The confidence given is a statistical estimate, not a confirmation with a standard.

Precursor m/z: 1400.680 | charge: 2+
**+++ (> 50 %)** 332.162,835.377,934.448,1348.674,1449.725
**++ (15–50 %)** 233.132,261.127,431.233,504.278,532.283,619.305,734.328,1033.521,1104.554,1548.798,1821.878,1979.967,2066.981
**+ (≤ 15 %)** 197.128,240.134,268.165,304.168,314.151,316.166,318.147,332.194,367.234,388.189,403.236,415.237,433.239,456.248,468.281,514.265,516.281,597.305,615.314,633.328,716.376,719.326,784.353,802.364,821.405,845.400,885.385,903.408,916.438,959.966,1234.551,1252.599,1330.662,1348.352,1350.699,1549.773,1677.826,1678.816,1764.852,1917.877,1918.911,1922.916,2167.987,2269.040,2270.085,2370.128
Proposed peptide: M(+15.99)IAVTTTSGTGSEVTPFAVVTDDATGQK (prob. 99%)
Mods: oxidation on M1
Formula: C118H194N30O46S
Calculated mass: 2799.3484 Da
Bond coverage: 23 of 27
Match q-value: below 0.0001
From protein: Aldehyde-alcohol dehydrogenase (adhE, A0A2T9QFM1)
Species: Salmonella enterica
Residues the ladder does not order: M1-I2, P16-F17, G26-K28
Assignments: y3 at 332.194; y4 at 433.239; y5 at 504.278; y6 at 619.305; y7 at 734.328; y8 at 835.377; y9 at 934.448; y10 at 1033.521; y11 at 1104.554; y13 at 1348.674; y14 at 1449.725; y15 at 1548.798; y16 at 1677.826; y17 at 1764.852; y18 at 1821.878; y19 at 1922.916; y20 at 1979.967; y21 at 2066.981; y23 at 2269.040; y24 at 2370.128; b2 at 261.127; b3 at 332.162; b4 at 431.233; b5 at 532.283; b6 at 633.328; b8 at 821.405; y4-H2O at 415.237; y9-H2O at 916.438; y13-H2O at 1330.662; b2-CH4SO at 197.128; b3-CH4SO at 268.165; b3-H2O at 314.151; b4-CH4SO at 367.234; b5-CH4SO at 468.281; b5-H2O at 514.265; b6-H2O at 615.314; b7-H2O at 716.376; b13-H2O at 1234.551; b17-H2O at 1678.816; a2 at 233.132; a3 at 304.168; a4 at 403.236; int PFA at 316.166

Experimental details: The biological source of the sample is Salmonella enterica subsp. enterica serovar Cerro. Conditions of this sample: strain: Cerro 87; material: cell lysate pull-down; medium: LB; treatment: PT-modified DNA probe B12 pull-down. The peptides result from digestion with trypsin. The instrument was Q Exactive.